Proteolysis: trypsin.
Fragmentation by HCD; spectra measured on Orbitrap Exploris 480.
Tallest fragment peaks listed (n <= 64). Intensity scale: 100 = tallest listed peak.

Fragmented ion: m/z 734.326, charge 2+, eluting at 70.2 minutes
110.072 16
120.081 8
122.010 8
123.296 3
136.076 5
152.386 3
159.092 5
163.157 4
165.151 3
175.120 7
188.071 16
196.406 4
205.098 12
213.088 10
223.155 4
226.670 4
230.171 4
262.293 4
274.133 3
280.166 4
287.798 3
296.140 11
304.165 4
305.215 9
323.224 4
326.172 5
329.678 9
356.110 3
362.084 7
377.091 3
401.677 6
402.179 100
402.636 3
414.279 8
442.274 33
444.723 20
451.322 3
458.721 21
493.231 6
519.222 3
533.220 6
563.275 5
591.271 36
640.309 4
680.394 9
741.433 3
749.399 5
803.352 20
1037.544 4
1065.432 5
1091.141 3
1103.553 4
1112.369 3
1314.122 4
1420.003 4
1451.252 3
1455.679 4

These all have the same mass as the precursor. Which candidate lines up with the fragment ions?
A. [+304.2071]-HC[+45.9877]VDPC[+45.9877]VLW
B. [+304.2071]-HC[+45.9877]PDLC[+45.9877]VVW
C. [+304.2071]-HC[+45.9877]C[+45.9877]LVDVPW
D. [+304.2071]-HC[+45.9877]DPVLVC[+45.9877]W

The answer is B. Number of matched b and y ions: 3 for A, 9 for B, 3 for C and 5 for D.

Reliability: secure
Fragment annotation: immonium H = 110.072, immonium W = 159.092, y1 = 205.098, int(PD) = 213.088, y2 = 304.165, whole tag = 305.215, int(PDL) = 326.172, int(C[+45.9877]PD) = 362.084, b4++ = 402.179, a1 = 414.279, b1 = 442.274, b5++ = 458.721, b6++ = 533.220, a2 = 563.275, b2 = 591.271, b4 = 803.352, b6 = 1065.432